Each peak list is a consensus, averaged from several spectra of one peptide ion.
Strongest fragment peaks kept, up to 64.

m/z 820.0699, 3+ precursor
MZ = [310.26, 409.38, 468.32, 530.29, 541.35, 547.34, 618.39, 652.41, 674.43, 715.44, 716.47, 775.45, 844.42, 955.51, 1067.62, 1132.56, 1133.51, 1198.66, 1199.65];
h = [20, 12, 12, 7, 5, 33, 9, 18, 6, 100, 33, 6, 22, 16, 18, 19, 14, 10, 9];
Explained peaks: y5-NH3 at 530.29; y5 at 547.34; y6 at 618.39; b6 at 652.41; y7 at 715.44; y7 M+1 at 716.47; y8 at 844.42; y9-NH3 at 955.51; b11 at 1067.62; y10 at 1132.56; y10 M+1 at 1133.51; b12 at 1198.66; b12 M+1 at 1199.65
Best candidate: DKPVIVVDGSGMQC[+57.0215]QEPAN[+0.9840]ALTK [highly likely, 90%]
Formula: C103H172N28O37S2
Monoisotopic mass: 2457.1880 Da
Bonds covered: 8 of 22
Protein: Uncharacterized protein YibN (yibN, P0AG27)
Residues whose order the peaks leave open: D1-V6, V7-G11, C14-Q15, N19-K23

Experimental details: Taxonomy: Escherichia coli. Frag. method: HCD. Low-resolution MS/MS; allow 0.5 m/z on fragment masses.